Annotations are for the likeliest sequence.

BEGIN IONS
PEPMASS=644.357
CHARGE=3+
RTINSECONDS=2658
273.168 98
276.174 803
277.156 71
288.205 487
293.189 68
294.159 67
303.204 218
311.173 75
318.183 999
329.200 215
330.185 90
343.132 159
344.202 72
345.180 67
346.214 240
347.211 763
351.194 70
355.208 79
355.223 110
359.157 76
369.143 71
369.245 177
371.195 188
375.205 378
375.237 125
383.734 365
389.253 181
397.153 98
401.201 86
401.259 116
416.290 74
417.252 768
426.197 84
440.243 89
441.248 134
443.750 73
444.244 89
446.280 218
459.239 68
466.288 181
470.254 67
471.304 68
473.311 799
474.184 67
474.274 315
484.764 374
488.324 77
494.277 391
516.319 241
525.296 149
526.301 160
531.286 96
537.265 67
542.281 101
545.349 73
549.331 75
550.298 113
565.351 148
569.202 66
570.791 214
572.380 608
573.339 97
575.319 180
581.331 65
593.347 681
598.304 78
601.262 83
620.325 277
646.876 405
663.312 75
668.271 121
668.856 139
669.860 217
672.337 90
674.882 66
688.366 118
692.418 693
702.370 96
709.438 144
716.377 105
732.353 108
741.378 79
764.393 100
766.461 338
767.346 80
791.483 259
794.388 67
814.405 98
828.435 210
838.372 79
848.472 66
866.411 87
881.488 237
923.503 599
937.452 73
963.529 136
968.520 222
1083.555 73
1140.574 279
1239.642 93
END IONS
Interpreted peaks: [(303.204, "y3 +GVK"), (416.290, "y4 +L"), (473.311, "y5 +G"), (572.380, "y6 +V"), (709.438, "y7 +H"), (355.223, "y7++"), (766.461, "y8 +G"), (383.734, "y8++"), (881.488, "y9 +N[Deamidated]"), (441.248, "y9++"), (968.520, "y10 +S"), (484.764, "y10++"), (1083.555, "y11 +D"), (542.281, "y11++"), (1140.574, "y12 +G"), (570.791, "y12++"), (1239.642, "y13 +V"), (620.325, "y13++"), (669.860, "y14++ +V"), (828.435, "y17++ +AFV"), (276.174, "b2 +FK"), (347.211, "b3 +A"), (494.277, "b4 +F"), (593.347, "b5 +V"), (692.418, "b6 +V"), (791.483, "b7 +V"), (963.529, "b9 +GD"), (329.200, "b3-H2O"), (330.185, "b3-NH3"), (565.351, "a5"), (294.159, "GHV internal"), (318.183, "AFV internal"), (346.214, "FVV internal"), (359.157, "VGDS internal"), (371.195, "VVGD internal"), (417.252, "AFVV internal"), (446.280, "KAFV internal")]
Assignment: FKAFVVVGDSN[Deamidated]GHVGLGVK [0.99]
PTMs: deamidation on N11 | Formula: C89H139N23O25 | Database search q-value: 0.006 | Protein: Predicted protein (F2D448) | Species: Hordeum vulgare

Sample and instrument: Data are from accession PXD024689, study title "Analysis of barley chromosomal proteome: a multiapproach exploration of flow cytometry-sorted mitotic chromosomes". The origin of the sample is Hordeum vulgare. Formaldehyde-fixed flow-sorted chromosomes were decrosslinked by heat, DNA digested by nuclease, proteins digested with trypsin in-gel or in-solution, peptides fractionated by SCX or reversed-phase microgradient, then nanoLC-MS/MS on a maXis UHR-Q-TOF, top-5 data-dependent CID. Sample conditions: strain: Morex. Cleaved with trypsin. Acquired on maXis.